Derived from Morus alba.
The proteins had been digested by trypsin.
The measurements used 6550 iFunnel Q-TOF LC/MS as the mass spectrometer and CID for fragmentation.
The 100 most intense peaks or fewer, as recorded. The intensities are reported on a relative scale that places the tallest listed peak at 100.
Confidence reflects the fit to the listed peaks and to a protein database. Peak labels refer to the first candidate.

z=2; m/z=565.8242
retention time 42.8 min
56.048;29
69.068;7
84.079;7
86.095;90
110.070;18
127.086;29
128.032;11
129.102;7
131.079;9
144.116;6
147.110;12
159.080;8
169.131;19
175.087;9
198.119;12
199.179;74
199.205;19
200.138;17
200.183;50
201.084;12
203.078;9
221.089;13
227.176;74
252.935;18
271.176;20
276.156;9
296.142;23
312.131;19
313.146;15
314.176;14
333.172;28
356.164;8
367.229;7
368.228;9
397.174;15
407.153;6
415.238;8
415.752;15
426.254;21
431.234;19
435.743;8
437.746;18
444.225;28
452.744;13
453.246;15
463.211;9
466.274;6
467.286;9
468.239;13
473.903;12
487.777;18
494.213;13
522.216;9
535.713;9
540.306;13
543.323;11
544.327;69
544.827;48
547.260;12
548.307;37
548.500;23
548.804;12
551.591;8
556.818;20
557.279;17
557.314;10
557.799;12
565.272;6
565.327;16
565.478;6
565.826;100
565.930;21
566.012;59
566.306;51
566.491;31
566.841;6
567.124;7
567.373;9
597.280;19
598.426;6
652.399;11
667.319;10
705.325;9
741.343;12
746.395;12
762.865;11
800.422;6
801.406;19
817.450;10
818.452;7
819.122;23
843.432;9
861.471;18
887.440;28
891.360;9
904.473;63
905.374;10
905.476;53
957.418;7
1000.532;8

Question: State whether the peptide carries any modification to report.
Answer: Yes, report carbamylation on K5.

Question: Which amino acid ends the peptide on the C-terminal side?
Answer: K, that is, lysine.

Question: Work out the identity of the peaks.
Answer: prec²⁺ (565.826), immonium L/I (86.095), a2 (199.179), b2 (227.176), y8 (904.473), y8+i (905.476), y8-NH3²⁺ (444.225), y3 (333.172), y8-NH3 (887.440), prec-H2O²⁺ (556.818), y8²⁺ (452.744), y1 (147.110), y6 (746.395), b6-NH3 (652.399), y7 (817.450), y2 (276.156), y9-NH3 (1000.532), y7+i (818.452), y1-H2O (129.102), b4-H2O (367.229), y7-NH3 (800.422)

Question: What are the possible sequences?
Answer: LLSAK(+43.01)LEGEK
Assignment confidence: good

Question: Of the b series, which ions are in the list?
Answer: b2.